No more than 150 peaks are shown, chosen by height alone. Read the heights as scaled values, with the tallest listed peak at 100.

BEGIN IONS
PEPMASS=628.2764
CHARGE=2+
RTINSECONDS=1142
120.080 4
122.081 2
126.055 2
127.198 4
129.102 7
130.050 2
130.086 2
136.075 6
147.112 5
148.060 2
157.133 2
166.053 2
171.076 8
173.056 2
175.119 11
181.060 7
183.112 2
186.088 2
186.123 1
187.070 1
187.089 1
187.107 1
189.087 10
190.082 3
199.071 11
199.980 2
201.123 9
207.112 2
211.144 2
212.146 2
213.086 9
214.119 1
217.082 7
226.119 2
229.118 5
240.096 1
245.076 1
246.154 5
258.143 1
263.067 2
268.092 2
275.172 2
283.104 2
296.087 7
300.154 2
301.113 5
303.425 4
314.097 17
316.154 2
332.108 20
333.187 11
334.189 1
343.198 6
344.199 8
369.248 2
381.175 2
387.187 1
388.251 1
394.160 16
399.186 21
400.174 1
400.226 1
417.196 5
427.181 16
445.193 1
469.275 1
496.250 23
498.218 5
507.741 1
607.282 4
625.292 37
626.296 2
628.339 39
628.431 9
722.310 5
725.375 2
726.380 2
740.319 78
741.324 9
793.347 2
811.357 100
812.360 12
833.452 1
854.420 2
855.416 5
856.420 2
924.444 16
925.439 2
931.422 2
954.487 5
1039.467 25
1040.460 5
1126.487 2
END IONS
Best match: ESDLADEYSAR (prob. 0.99)
Mods: none | Formula: C51H78N14O23 | Precursor error: +1.5 ppm | Matched intensity: 65% | Cleavages seen: 9 of 10 | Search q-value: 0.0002 | Measured neutral mass: 1254.538 Da | Order taken from the database: E1-S2
Annotation:
y7 811.357
y6 740.319
y5 625.292
y9 1039.467
y4 496.250
b3 332.108
b3-H2O 314.097
y8 924.444
b4-H2O 427.181
y7+i 812.360
y3 333.187
y1 175.119
b2-H2O 199.071
a2 189.087
internal DL-CO 201.123
y6+i 741.324
b2 217.082
immonium Y 136.075
internal DL 229.118
b5-H2O 498.218
y6-H2O 722.310
y2 246.154
a4 417.196
y5-H2O 607.282
y5+i 626.296
internal DLA 300.154
y7-H2O 793.347
y8+i 925.439
internal DE 245.076
internal SDLA 387.187
b4 445.193
y3+i 334.189
internal AD 187.070

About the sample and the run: Protease: trypsin. Fragment ions were generated by HCD.